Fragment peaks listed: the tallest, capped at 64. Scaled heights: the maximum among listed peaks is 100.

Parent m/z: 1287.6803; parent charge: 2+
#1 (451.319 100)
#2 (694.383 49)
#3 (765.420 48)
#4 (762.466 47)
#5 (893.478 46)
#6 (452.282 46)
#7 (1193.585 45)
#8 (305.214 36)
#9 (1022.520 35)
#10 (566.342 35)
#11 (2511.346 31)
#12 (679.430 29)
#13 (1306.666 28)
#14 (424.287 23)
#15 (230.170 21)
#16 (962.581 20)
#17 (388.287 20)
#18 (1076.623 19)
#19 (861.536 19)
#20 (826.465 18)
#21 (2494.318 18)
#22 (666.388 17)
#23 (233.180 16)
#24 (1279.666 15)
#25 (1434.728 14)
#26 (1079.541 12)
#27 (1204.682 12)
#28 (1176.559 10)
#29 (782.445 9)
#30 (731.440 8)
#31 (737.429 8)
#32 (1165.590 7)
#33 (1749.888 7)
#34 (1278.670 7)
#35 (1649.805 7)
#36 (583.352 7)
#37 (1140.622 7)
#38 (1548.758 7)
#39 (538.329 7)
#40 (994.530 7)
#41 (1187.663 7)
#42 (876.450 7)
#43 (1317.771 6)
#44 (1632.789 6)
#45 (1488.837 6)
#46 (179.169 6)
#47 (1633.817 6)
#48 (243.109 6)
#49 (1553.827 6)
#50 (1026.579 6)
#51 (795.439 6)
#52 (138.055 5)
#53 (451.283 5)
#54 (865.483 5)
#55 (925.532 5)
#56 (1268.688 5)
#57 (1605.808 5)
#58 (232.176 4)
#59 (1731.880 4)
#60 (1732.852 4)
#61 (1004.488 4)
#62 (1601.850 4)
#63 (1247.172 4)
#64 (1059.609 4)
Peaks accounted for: y1 (451.319), b3 (694.383), b4 (765.420), y4-CH4SO (762.466), b5 (893.478), b1 (452.282), b8 (1193.585), cleaved tag (305.214), b6 (1022.520), y2 (566.342), y3 (679.430), b9 (1306.666), a1 (424.287), y6-CH4SO (962.581), y7-CH4SO (1076.623), y5-CH4SO (861.536), y4 (826.465), a3 (666.388), b10 (1434.728), b7 (1079.541), y8-CH4SO (1204.682), b8-NH3 (1176.559), a4 (737.429), a8 (1165.590), precursor-H2O++ (1278.670), b12 (1649.805), y7 (1140.622), b11 (1548.758), a2 (538.329), a6 (994.530), b5-NH3 (876.450), y9-CH4SO (1317.771), b12-NH3 (1632.789), y11-CH4SO (1488.837), internal NQ (243.109), y6 (1026.579), a5 (865.483), y5 (925.532), y8 (1268.688)
Best candidate: (tmtpro)-FNQAQEGNIQNTVM(ox)LDK(tmtpro) (near certain)
PTMs: a TMTpro tag on the N-terminus, oxidation on M14 and a TMTpro tag on K17 | Chemical formula: C98[13C]14H182N26[15N]4O36S | Calculated mass: 2573.3405 Da | Precursor error: +2.2 ppm | Backbone bonds with an ion: 15 of 16 | Protein match: Signal transducer and activator of transcription 1 (Stat1, P42225) | Residues: 122-138 | Protein's organism: Mus musculus | Neutral mass: 2573.346 Da | Order not fixed by the main ion series: N2-Q3

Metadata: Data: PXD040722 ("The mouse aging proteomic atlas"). Source species: Mus musculus. Experimental condition: strain: C57BL/6J; genotype: wild type; mixed in run: ages 6, 15, 24 and 30 months. Peptides were generated by digestion with trypsin. Acquisition was done on Orbitrap Fusion Lumos.